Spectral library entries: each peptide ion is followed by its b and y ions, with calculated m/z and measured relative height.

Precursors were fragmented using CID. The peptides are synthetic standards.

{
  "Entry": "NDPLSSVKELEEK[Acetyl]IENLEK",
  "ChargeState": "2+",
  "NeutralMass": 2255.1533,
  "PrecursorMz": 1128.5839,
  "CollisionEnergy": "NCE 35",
  "data": {"1981.012": [10, "b(17)"], "1867.928": [20, "b(16)"], "1816.954": [30, "y(15)"], "1753.885": [60, "b(15)"], "1729.922": [50, "y(14)"], "1642.890": [50, "y(13)"], "1624.843": [80, "b(14)"], "1543.821": [220, "y(12)"], "1511.759": [50, "b(13)"], "1415.726": [220, "y(11)"], "1341.653": [50, "b(12)"], "1286.684": [160, "y(10)"], "1212.611": [80, "b(11)"], "1173.600": [150, "y(9)"], "1083.568": [90, "b(10)"], "1071.562": [60, "y(18)²⁺"], "1055.531": [50, "b(18)²⁺"], "1044.557": [170, "y(8)"], "1014.049": [999, "y(17)²⁺"], "991.010": [110, "b(17)²⁺"], "970.484": [80, "b(9)"], "965.523": [30, "y(16)²⁺"], "934.468": [20, "b(16)²⁺"], "915.515": [120, "y(7)"], "908.981": [100, "y(15)²⁺"], "877.446": [20, "b(15)²⁺"], "865.465": [40, "y(14)²⁺"], "841.441": [10, "b(8)"], "821.949": [10, "y(13)²⁺"], "812.925": [10, "b(14)²⁺"], "772.414": [20, "y(12)²⁺"], "756.383": [20, "b(13)²⁺"], "745.409": [100, "y(6)"], "713.346": [60, "b(7)"], "632.325": [120, "y(5)"], "614.278": [30, "b(6)"], "527.246": [30, "b(5)"], "503.282": [90, "y(4)"], "440.214": [20, "b(4)"], "389.239": [20, "y(3)"]}
}

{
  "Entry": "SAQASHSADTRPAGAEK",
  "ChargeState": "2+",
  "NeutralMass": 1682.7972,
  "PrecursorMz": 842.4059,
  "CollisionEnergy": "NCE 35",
  "data": {"1408.656": [10, "b(15)"], "1397.677": [40, "y(14)"], "1337.619": [20, "b(14)"], "1326.640": [70, "y(13)"], "1280.598": [30, "b(13)"], "1239.608": [140, "y(12)"], "1112.508": [150, "b(11)"], "1102.549": [280, "y(11)"], "1015.517": [120, "y(10)"], "956.407": [30, "b(10)"], "944.480": [90, "y(9)"], "855.359": [659, "b(9)"], "829.453": [999, "y(8)"], "798.890": [50, "y(16)²⁺"], "769.353": [320, "b(16)²⁺"], "763.371": [40, "y(15)²⁺"], "740.332": [80, "b(8)"], "728.405": [40, "y(7)"], "704.832": [30, "b(15)²⁺"], "699.342": [80, "y(14)²⁺"], "669.295": [100, "b(7)"], "663.823": [60, "y(13)²⁺"], "640.803": [20, "b(13)²⁺"], "620.307": [40, "y(12)²⁺"], "582.263": [90, "b(6)"], "572.304": [160, "y(6)"], "556.758": [10, "b(11)²⁺"], "445.204": [20, "b(5)"], "404.214": [20, "y(4)"], "358.172": [30, "b(4)"], "287.135": [10, "b(3)"]}
}

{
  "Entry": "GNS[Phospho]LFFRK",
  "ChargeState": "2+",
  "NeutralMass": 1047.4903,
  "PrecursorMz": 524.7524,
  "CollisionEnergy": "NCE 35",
  "data": {"902.392": [180, "b(7)"], "877.433": [30, "y(6)"], "710.435": [999, "y(5)"], "599.223": [20, "b(5)"], "597.351": [709, "y(4)"], "496.242": [60, "y(7)²⁺"], "452.154": [70, "b(4)"], "451.700": [140, "b(7)²⁺"], "450.282": [450, "y(3)"], "439.220": [280, "y(6)²⁺"], "355.721": [100, "y(5)²⁺"], "339.070": [120, "b(3)"], "303.214": [170, "y(2)"], "299.179": [20, "y(4)²⁺"], "172.072": [120, "b(2)"]}
}

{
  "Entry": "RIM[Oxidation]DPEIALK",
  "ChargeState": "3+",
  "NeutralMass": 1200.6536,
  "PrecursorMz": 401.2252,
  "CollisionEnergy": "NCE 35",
  "data": {"785.440": [91, "y(7)"], "758.350": [242, "b(6)"], "670.413": [363, "y(6)"], "629.308": [91, "b(5)"], "573.361": [333, "y(5)"], "532.255": [787, "b(4)"], "528.281": [545, "b(9)²⁺"], "523.284": [91, "y(9)²⁺"], "471.739": [424, "b(8)²⁺"], "466.742": [61, "y(8)²⁺"], "444.318": [848, "y(4)"], "436.221": [394, "b(7)²⁺"], "417.228": [272, "b(3)"], "393.224": [726, "y(7)²⁺"], "379.679": [696, "b(6)²⁺"], "335.710": [999, "y(6)²⁺"], "331.234": [454, "y(3)"], "315.157": [242, "b(5)²⁺"], "287.184": [30, "y(5)²⁺"], "270.192": [242, "b(2)"], "266.631": [484, "b(4)²⁺"], "260.197": [182, "y(2)"], "222.663": [182, "y(4)²⁺"], "209.118": [515, "b(3)²⁺"], "147.113": [242, "y(1)"], "135.600": [91, "b(2)²⁺"]}
}

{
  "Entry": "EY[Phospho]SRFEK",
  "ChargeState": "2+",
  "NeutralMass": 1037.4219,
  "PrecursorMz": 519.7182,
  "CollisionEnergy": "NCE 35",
  "data": {"909.387": [140, "y(6)"], "892.324": [999, "b(6)"], "763.281": [410, "b(5)"], "666.357": [899, "y(5)"], "616.213": [120, "b(4)"], "579.325": [140, "y(4)"], "460.112": [100, "b(3)"], "455.197": [909, "y(6)²⁺"], "446.665": [150, "b(6)²⁺"], "423.224": [390, "y(3)"], "382.144": [40, "b(5)²⁺"], "373.080": [430, "b(2)"], "333.682": [50, "y(5)²⁺"], "308.610": [10, "b(4)²⁺"], "290.166": [20, "y(4)²⁺"], "276.155": [170, "y(2)"], "147.113": [60, "y(1)"]}
}

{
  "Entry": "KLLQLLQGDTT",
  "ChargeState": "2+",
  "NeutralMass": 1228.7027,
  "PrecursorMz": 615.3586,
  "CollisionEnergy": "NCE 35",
  "data": {"1110.652": [50, "b(10)"], "1009.604": [150, "b(9)"], "988.531": [30, "y(9)"], "894.577": [40, "b(8)"], "875.447": [80, "y(8)"], "837.556": [330, "b(7)"], "747.388": [130, "y(7)"], "709.497": [360, "b(6)"], "634.304": [130, "y(6)"], "596.413": [150, "b(5)"], "555.830": [999, "b(10)²⁺"], "521.220": [240, "y(5)"], "505.306": [20, "b(9)²⁺"], "483.329": [90, "b(4)"], "393.162": [20, "y(4)"], "355.270": [70, "b(3)"], "242.186": [20, "b(2)"], "221.113": [30, "y(2)"]}
}

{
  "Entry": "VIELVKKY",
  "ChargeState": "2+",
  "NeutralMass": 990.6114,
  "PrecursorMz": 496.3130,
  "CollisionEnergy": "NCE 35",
  "data": {"892.550": [57, "y(7)"], "810.545": [314, "b(7)"], "779.466": [999, "y(6)"], "682.450": [599, "b(6)"], "650.424": [342, "y(5)"], "554.355": [143, "b(5)"], "537.340": [228, "y(4)"], "455.286": [143, "b(4)"], "446.779": [428, "y(7)²⁺"], "438.271": [171, "y(3)"], "405.776": [257, "b(7)²⁺"], "390.237": [228, "y(6)²⁺"], "342.202": [228, "b(3)"], "310.176": [742, "y(2)"], "213.160": [314, "b(2)"], "182.081": [257, "y(1)"]}
}

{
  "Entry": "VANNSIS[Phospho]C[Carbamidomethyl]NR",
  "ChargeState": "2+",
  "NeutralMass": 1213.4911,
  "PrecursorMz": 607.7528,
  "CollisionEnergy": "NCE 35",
  "data": {"1044.393": [10, "y(8)"], "1040.387": [10, "b(9)"], "930.350": [30, "y(7)"], "816.307": [40, "y(6)"], "599.315": [250, "b(6)"], "558.219": [999, "y(9)²⁺"], "522.700": [150, "y(8)²⁺"], "465.679": [20, "y(7)²⁺"], "449.193": [50, "y(3)"], "399.199": [30, "b(4)"], "289.162": [20, "y(2)"], "285.156": [20, "b(3)"]}
}

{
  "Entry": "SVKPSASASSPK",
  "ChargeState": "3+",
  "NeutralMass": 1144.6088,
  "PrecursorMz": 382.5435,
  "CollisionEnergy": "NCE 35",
  "data": {"657.357": [75, "b(7)"], "576.299": [150, "y(6)"], "570.325": [275, "b(6)"], "500.259": [25, "b(11)²⁺"], "499.287": [75, "b(5)"], "489.267": [225, "y(5)"], "480.261": [999, "y(10)²⁺"], "418.230": [475, "y(4)"], "408.217": [50, "b(9)²⁺"], "364.701": [175, "b(8)²⁺"], "331.198": [50, "y(3)"], "329.182": [200, "b(7)²⁺"], "315.203": [50, "b(3)"], "288.653": [425, "y(6)²⁺"], "285.666": [100, "b(6)²⁺"], "245.137": [75, "y(5)²⁺"], "187.108": [200, "b(2)"]}
}

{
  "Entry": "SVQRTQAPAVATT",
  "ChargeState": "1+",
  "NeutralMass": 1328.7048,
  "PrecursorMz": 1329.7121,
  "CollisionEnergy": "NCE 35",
  "data": {"1242.680": [70, "y(12)"], "1210.654": [999, "b(12)"], "1143.612": [120, "y(11)"], "1109.606": [320, "b(11)"], "1038.569": [310, "b(10)"], "1015.553": [240, "y(10)"], "939.501": [310, "b(9)"], "868.464": [20, "b(8)"], "771.411": [480, "b(7)"], "700.374": [310, "b(6)"], "630.346": [110, "y(7)"], "572.315": [150, "b(5)"], "559.309": [240, "y(6)"], "471.267": [190, "b(4)"]}
}

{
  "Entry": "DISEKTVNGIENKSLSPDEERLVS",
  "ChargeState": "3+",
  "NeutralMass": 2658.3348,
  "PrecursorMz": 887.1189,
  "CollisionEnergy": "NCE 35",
  "data": {"1473.754": [20, "y(13)"], "1428.733": [30, "b(13)"], "1359.711": [30, "y(12)"], "1300.638": [50, "b(12)"], "1272.661": [20, "y(23)²⁺"], "1231.616": [260, "y(11)"], "1228.119": [40, "b(22)²⁺"], "1216.119": [90, "y(22)²⁺"], "1186.595": [80, "b(11)"], "1172.603": [80, "y(21)²⁺"], "1171.577": [60, "b(21)²⁺"], "1144.584": [190, "y(10)"], "1108.082": [150, "y(20)²⁺"], "1093.527": [50, "b(20)²⁺"], "1057.552": [120, "b(10)"], "1044.034": [370, "y(19)²⁺"], "1031.500": [400, "y(9)"], "1029.005": [50, "b(19)²⁺"], "993.511": [90, "y(18)²⁺"], "964.484": [110, "b(18)²⁺"], "944.468": [559, "y(8)"], "943.976": [120, "y(17)²⁺"], "906.971": [20, "b(17)²⁺"], "858.444": [999, "y(15)²⁺"], "847.416": [150, "y(7)"], "814.928": [120, "b(15)²⁺"], "801.902": [150, "y(14)²⁺"], "773.404": [110, "b(7)"], "758.386": [100, "b(14)²⁺"], "737.381": [120, "y(13)²⁺"], "732.389": [180, "y(6)"], "714.870": [60, "b(13)²⁺"], "680.359": [80, "y(12)²⁺"], "674.336": [80, "b(6)"], "650.823": [30, "b(12)²⁺"], "616.312": [50, "y(11)²⁺"], "603.346": [90, "y(5)"], "593.801": [30, "b(11)²⁺"], "573.288": [30, "b(5)"], "529.280": [40, "b(10)²⁺"], "516.254": [20, "y(9)²⁺"], "474.303": [40, "y(4)"], "472.738": [20, "y(8)²⁺"], "445.193": [20, "b(4)"], "444.227": [30, "b(8)²⁺"], "424.211": [10, "y(7)²⁺"], "387.206": [30, "b(7)²⁺"], "366.698": [10, "y(6)²⁺"], "316.150": [20, "b(3)"], "302.177": [10, "y(5)²⁺"]}
}

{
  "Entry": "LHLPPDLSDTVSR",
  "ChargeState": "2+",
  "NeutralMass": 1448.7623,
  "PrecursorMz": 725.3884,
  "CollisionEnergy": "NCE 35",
  "data": {"1199.627": [220, "y(11)"], "1086.543": [999, "y(10)"], "989.490": [60, "y(9)"], "988.510": [20, "b(9)"], "892.437": [10, "y(8)"], "786.451": [10, "b(7)"], "777.410": [50, "y(7)"], "673.367": [40, "b(6)"], "668.846": [30, "y(12)²⁺"], "600.317": [90, "y(11)²⁺"], "545.282": [10, "b(10)²⁺"], "543.775": [170, "y(10)²⁺"], "495.249": [20, "y(9)²⁺"], "462.267": [20, "y(4)"], "364.234": [509, "b(3)"], "251.150": [180, "b(2)"]}
}

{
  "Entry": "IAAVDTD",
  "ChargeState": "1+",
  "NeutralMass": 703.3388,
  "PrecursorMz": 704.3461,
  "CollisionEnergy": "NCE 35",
  "data": {"591.262": [50, "y(6)"], "571.309": [999, "b(6)"], "520.225": [330, "y(5)"], "470.261": [609, "b(5)"], "449.188": [170, "y(4)"], "355.234": [440, "b(4)"], "350.119": [70, "y(3)"], "256.166": [230, "b(3)"], "235.092": [60, "y(2)"]}
}

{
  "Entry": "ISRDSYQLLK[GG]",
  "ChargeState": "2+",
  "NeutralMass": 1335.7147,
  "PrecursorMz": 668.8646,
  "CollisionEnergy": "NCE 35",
  "data": {"1076.573": [999, "b(9)"], "980.505": [10, "y(7)"], "963.489": [529, "b(8)"], "865.478": [20, "y(6)"], "850.405": [330, "b(7)"], "778.446": [30, "y(5)"], "722.347": [140, "b(6)"], "615.382": [40, "y(4)"], "612.323": [440, "y(9)²⁺"], "568.807": [30, "y(8)²⁺"], "559.283": [50, "b(5)"], "538.790": [20, "b(9)²⁺"], "487.324": [170, "y(3)"], "482.248": [30, "b(8)²⁺"], "472.251": [40, "b(4)"], "425.706": [20, "b(7)²⁺"], "374.240": [350, "y(2)"], "357.224": [20, "b(3)"], "261.156": [529, "y(1)"]}
}